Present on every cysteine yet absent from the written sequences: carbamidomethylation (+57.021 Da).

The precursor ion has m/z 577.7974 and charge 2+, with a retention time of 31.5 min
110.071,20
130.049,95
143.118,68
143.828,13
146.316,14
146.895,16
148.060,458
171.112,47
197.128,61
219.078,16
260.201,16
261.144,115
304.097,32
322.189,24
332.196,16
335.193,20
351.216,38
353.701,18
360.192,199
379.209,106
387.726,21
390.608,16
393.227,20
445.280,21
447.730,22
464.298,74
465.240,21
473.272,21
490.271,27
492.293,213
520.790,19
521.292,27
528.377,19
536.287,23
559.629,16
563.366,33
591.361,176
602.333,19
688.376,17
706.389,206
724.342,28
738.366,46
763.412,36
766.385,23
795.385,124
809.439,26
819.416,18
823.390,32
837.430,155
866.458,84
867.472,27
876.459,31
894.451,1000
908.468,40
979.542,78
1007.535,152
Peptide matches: {"VAAHLVDMGLE": 0.99}
Modifications: none
Error: +0.1 ppm
Bond coverage: 8 of 10
Protein: site-specific DNA-methyltransferase (adenine-specific) (hsdM, A0A0D8FU30)
Residues the ladder does not order: V1-A2, A3-H4
Ion assignments:
148.060 → y(1)
261.144 → y(2)
171.112 → b(2)
379.209 → b(4)
492.293 → b(5)
591.361 → b(6)
706.389 → b(7)
353.701 → b(7)^2+
837.430 → b(8)
894.451 → b(9)
447.730 → b(9)^2+
1007.535 → b(10)
130.049 → y(1)-H2O
688.376 → b(7)-H2O
819.416 → b(8)-H2O
143.118 → a(2)
351.216 → a(4)
464.298 → a(5)
563.366 → a(6)
809.439 → a(8)
866.458 → a(9)
979.542 → a(10)
304.097 → internal-DMG
322.189 → internal-AHL
393.227 → internal-AAHL
110.071 → immonium H

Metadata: The sample material stems from Ferrimicrobium acidiphilum DSM 19497. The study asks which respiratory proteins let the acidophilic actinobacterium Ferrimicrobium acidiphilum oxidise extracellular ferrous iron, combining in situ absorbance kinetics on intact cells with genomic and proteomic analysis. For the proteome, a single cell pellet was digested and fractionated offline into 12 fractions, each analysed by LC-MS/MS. Peptides were generated by digestion with trypsin. The spectra come from Orbitrap Fusion, and fragmentation was by HCD.